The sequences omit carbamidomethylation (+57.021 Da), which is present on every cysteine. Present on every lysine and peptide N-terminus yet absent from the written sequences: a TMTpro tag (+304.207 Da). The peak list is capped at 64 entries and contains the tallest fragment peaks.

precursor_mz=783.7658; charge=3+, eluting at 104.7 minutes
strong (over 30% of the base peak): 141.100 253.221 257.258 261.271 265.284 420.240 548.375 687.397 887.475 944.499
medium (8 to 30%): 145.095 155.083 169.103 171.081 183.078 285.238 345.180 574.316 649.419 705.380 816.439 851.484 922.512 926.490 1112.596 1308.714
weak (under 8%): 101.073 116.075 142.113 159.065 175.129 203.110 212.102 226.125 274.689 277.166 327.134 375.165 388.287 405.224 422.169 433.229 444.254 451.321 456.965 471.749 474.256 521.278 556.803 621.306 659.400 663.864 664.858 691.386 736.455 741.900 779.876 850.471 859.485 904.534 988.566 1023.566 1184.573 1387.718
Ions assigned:
* 274.689 = y2^2
* 420.240 = b1
* 451.321 = y1
* 548.375 = y2
* 574.316 = b3
* 649.419 = y3
* 659.400 = a4
* 687.397 = b4
* 736.455 = y4
* 816.439 = b5
* 851.484 = y5
* 859.485 = a6
* 887.475 = b6
* 922.512 = y6
* 926.490 = b7-H2O
* 944.499 = b7
* 1023.566 = y7
* 1112.596 = b9
* 1308.714 = y10
Suggested sequence: DPGLEAGPALTTADSTPK (prob. 0.99)
PTMs: only the fixed ones; Chemical formula: C90[13C]14H171N21[15N]4O35; Monoisotopic mass: 2348.2721 Da; Precursor error: +1.5 ppm; Share of listed intensity explained: 40%; Backbone bonds with an ion: 15 of 17; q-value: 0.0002; Neutral mass: 2348.276 Da; Order not shown by the fragments: P2-G3, L10-T11

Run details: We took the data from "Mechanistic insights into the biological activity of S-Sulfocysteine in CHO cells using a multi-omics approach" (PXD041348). The biological source of the sample is Cricetulus griseus. Recorded for this sample: run type: fraction series; strain: CHO-K1 GS; material: cells; extract: tryptic peptides, high pH reversed-phase fraction; fraction: fraction 2. Proteins were subjected to digestion with trypsin. Mass spectrometer: timsTOF Pro.